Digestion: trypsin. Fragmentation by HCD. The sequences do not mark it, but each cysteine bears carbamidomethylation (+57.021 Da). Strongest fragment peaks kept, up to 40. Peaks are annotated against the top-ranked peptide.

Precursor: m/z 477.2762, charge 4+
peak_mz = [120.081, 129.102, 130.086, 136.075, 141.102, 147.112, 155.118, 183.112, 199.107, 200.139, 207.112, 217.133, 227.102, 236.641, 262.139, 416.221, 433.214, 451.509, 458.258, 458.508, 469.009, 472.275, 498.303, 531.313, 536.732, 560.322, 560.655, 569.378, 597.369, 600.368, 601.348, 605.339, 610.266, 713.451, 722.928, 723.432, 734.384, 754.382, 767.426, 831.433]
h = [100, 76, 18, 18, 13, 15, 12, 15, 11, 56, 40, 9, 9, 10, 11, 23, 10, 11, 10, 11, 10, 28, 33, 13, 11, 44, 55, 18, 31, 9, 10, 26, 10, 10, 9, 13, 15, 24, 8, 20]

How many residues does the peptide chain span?
It contains 16 residues.

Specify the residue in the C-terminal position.
That is lysine (K).

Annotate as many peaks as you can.
147.112 [y(1) +K]; 262.139 [y(2) +D]; 472.275 [y(4) +PI]; 236.641 [y(4)++]; 600.368 [y(5) +K]; 713.451 [y(6) +I]; 722.928 [y(12)++]; 531.313 [y(13)+++ +F]; 560.322 [y(14)+++ +S]; 129.102 [y(1)-H2O]; 130.086 [y(1)-NH3]; 200.139 [a(2)]; 120.081 [immonium F]; 560.655 [y(14)+++ isotope]; 723.432 [y(12)++ isotope]

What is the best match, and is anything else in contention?
  NISFNDKKFVIKPIDK (almost certain)